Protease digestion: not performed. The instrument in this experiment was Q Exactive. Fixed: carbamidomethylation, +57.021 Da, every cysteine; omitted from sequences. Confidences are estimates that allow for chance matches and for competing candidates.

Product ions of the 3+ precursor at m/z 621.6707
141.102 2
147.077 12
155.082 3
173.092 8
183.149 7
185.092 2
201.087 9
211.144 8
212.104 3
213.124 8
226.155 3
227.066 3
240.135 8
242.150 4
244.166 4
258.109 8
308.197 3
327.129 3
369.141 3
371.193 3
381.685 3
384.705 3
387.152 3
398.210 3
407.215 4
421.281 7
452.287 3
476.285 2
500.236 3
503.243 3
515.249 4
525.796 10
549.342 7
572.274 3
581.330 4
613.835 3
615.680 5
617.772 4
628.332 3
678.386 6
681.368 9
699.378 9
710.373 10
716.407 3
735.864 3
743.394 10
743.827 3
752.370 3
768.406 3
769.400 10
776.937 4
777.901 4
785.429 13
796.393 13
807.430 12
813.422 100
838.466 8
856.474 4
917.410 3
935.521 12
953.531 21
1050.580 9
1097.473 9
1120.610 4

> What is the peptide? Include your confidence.
LQREATNPPIIQEEKP
ID confidence: near certain, 99%

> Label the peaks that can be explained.
244.166 y2; 743.394 y6; 856.474 y7; 953.531 y8; 1050.580 y9; 525.796 y9 2+; 242.150 b2; 699.378 b6; 813.422 b7; 407.215 b7 2+; 1120.610 b10; 226.155 y2-H2O; 838.466 y7-H2O; 935.521 y8-H2O; 796.393 b7-NH3; 398.210 b7-H2O 2+; 785.429 a7; 155.082 AT-H2O internal; 173.092 AT internal; 183.149 PI-CO internal; 201.087 EA internal; 211.144 PI internal; 212.104 NP internal; 258.109 QE internal; 308.197 PPI internal; 369.141 QEE-H2O internal; 371.193 IQE internal; 387.152 QEE internal; 421.281 PPII internal; 452.287 PIIQ internal; 500.236 IQEE internal; 515.249 QEEK internal; 549.342 PPIIQ internal; 581.330 PIIQE internal; 678.386 PPIIQE internal; 710.373 PIIQEE internal